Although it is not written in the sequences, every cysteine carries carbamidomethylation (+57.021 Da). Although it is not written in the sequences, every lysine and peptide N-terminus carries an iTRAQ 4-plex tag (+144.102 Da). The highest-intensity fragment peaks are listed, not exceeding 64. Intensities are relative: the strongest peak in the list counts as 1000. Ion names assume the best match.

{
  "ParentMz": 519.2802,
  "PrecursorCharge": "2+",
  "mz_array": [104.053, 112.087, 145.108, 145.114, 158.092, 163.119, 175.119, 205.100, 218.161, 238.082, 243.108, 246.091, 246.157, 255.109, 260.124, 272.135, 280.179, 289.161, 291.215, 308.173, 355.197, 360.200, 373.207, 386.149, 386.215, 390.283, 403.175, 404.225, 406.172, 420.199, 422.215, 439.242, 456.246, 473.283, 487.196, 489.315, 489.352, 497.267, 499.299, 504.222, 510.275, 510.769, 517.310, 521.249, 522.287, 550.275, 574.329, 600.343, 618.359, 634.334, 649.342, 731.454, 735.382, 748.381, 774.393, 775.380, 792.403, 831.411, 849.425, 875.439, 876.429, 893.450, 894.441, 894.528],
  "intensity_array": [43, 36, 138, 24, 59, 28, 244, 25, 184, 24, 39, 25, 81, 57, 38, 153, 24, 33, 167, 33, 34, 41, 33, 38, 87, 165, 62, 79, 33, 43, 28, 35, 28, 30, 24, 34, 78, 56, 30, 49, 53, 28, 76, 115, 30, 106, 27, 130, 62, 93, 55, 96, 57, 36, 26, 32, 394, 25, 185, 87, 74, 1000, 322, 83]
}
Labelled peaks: 104.053 [imm. M] | 112.087 [imm. R-NH3] | 145.108 [intact tag] | 158.092 [y1-NH3] | 175.119 [y1] | 218.161 [a1] | 246.157 [b1] | 272.135 [y2-NH3] | 289.161 [y2] | 373.207 [internal GTLT] | 386.215 [b3-H2O] | 403.175 [y3-NH3] | 404.225 [b3] | 420.199 [y3] | 489.315 [a4] | 499.299 [b4-H2O] | 504.222 [y4-NH3] | 510.275 [precursor-H2O^2] | 510.769 [precursor-NH3^2] | 517.310 [b4] | 521.249 [y4] | 600.343 [b5-H2O] | 618.359 [b5] | 634.334 [y5] | 735.382 [y6] | 774.393 [y7-H2O] | 775.380 [y7-NH3] | 792.403 [y7]
Likeliest peptide: TGTLTMNR
Probability: 0.99
Modifications: only the fixed ones; Elemental formula: C39[13C]3H76N13[15N]O14S; Precursor mass error: +0.1 ppm; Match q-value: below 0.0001; Observed mass: 1036.546 Da; Residues the ladder does not order: none

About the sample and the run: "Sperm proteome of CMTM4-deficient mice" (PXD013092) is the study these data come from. The sample analysed here came from Mus musculus. The sample: material: sperm; itraq mix: Cmtm4 knockout and wild type. Proteolysis: trypsin. MS/MS acquired on Q Exactive.